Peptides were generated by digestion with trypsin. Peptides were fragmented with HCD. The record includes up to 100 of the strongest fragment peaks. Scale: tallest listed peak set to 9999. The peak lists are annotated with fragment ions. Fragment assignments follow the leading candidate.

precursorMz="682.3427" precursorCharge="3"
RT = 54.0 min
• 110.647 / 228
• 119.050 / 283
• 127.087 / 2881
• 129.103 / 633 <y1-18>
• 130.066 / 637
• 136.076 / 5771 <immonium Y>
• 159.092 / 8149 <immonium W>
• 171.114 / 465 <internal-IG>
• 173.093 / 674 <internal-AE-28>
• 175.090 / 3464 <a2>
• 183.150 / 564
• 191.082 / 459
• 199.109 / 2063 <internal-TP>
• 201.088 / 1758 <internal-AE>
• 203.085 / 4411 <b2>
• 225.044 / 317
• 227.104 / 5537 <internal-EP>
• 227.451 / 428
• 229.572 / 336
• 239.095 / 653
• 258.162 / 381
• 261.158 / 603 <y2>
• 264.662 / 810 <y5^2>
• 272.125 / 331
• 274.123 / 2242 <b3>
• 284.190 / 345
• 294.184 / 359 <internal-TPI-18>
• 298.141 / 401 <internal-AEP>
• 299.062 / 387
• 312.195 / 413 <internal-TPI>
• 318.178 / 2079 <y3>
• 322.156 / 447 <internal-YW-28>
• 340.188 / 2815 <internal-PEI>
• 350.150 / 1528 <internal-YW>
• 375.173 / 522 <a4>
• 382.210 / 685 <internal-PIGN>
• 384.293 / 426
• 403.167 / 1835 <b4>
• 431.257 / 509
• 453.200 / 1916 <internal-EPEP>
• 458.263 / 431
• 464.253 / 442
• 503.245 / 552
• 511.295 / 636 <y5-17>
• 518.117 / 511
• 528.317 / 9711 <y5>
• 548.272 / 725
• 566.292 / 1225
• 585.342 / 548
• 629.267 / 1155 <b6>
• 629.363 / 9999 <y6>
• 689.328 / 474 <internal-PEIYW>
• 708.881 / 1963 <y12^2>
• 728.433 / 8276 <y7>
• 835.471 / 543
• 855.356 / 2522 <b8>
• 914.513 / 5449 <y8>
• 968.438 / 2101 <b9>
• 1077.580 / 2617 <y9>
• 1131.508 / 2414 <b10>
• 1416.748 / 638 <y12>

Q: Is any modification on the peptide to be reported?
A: Negative.

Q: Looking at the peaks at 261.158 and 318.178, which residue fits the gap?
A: Measured gap 57.020 versus residue mass 57.021: a match to glycine (G).

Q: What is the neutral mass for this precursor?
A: It comes to 2044.006 Da, via (m/z − 1.00728) × 3.

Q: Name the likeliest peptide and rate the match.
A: AMAEPEPEIYWVTPIGNK [confident]

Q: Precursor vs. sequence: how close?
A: The calculated value is m/z 682.3398, and the resulting error is +4.3 ppm.